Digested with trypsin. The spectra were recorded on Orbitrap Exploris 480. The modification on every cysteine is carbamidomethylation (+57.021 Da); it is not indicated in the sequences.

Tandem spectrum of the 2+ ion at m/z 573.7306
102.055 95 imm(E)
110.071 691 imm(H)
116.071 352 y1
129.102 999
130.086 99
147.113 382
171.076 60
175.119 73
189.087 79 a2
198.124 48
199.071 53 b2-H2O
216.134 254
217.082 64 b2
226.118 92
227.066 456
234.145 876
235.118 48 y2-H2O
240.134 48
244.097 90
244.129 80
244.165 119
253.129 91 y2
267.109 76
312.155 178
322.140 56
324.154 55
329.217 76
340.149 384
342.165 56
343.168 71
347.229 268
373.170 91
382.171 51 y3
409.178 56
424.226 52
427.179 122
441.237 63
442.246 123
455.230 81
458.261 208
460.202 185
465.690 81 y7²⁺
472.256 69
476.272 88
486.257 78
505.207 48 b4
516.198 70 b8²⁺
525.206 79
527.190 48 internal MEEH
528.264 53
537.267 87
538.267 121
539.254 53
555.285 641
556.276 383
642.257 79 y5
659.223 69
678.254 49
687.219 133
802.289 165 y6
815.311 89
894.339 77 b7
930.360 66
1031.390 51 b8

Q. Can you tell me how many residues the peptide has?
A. It contains 9 residues.

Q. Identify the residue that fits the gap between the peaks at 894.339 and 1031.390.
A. Gap of 137.051 observed, consistent with residue mass 137.059 for histidine (H).

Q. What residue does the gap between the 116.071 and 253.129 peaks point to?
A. A residue mass of 137.059, that of histidine (H), matches the observed gap of 137.058.

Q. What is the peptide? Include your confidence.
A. TDKCMEEHP
Probability correct: 99%

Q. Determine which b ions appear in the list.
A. b2, b4, b7 and b8.

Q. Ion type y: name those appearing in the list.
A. y1, y2, y3, y5, y6 and y7.